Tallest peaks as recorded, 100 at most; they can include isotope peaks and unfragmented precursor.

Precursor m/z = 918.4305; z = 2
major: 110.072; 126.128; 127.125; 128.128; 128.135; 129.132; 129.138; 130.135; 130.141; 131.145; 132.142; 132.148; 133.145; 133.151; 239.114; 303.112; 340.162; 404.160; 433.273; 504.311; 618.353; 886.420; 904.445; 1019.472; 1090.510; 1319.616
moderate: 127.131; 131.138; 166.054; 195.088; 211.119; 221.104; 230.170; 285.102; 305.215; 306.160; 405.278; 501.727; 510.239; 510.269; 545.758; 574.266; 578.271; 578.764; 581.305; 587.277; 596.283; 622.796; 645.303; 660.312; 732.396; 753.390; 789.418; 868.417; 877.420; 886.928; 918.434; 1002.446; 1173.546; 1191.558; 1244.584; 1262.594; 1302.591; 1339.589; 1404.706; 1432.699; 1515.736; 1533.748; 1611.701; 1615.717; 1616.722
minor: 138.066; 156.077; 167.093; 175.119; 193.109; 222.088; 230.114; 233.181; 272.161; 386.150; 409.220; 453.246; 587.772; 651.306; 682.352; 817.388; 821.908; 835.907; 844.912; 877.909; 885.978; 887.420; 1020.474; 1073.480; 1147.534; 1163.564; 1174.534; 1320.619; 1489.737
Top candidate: [+304.2071]-QANNGDDATAGLTHM[+15.9949], 0.99
Mods: a TMTpro tag on the N-terminus and oxidation on M15 | Chemical formula: C67[13C]7H119N21[15N]2O29S | Monoisotopic mass: 1834.8440 Da | Share of listed intensity explained: 84% | Bonds covered: 14 of 14 | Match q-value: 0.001 | Protein: Nucleoprotein (NP, A0A516TQ93)
Peak assignments: 110.072 immonium H | 126.128 reporter | 127.125 reporter | 127.131 reporter | 128.128 reporter | 128.135 reporter | 129.132 reporter | 129.138 reporter | 130.135 reporter | 130.141 reporter | 131.138 reporter | 131.145 reporter | 132.142 reporter | 132.148 reporter | 133.145 reporter | 133.151 reporter | 166.054 y1 | 230.114 int(TAG) | 239.114 y2-CH4SO | 272.161 int(GLT) | 285.102 y2-H2O | 303.112 y2 | 305.215 cleaved tag | 340.162 y3-CH4SO | 386.150 y3-H2O | 404.160 y3 | 405.278 a1 | 409.220 int(GLTH) | 433.273 b1 | 453.246 y4-CH4SO | 504.311 b2 | 510.269 y5-CH4SO | 574.266 y5 | 581.305 y6-CH4SO | 618.353 b3 | 645.303 y6 | 682.352 y7-CH4SO | 732.396 b4 | 753.390 y8-CH4SO | 789.418 b5 | 817.388 y8 | 835.907 b14++ | 868.417 y9-CH4SO | 904.445 b6 | 918.434 precursor++ | 1002.446 b7-NH3 | 1019.472 b7 | 1020.474 b7 13C | 1073.480 b8-NH3 | 1090.510 b8 | 1163.564 a9 | 1173.546 b9-H2O | 1174.534 b9-NH3 | 1191.558 b9 | 1244.584 b10-H2O | 1262.594 b10 | 1302.591 b11-NH3 | 1319.616 b11 | 1320.619 b11 13C | 1339.589 y14-CH4SO | 1404.706 a12 | 1432.699 b12 | 1515.736 b13-H2O | 1533.748 b13

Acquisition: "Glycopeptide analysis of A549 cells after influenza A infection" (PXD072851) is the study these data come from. Cells lysed in strong lysis buffer, trypsin digestion, TMT labelling, glycopeptide enrichment with phenylboronic acid beads (glyco proteome), off-line pre-fractionation, nano-LC-MS/MS on Orbitrap (Q Exactive Plus / Exploris 480). Sample details: organism: Homo sapiens; influenza A virus; strain: A549; material: cells; fraction: F14. Digestion was done with trypsin. MS/MS fragmentation: HCD.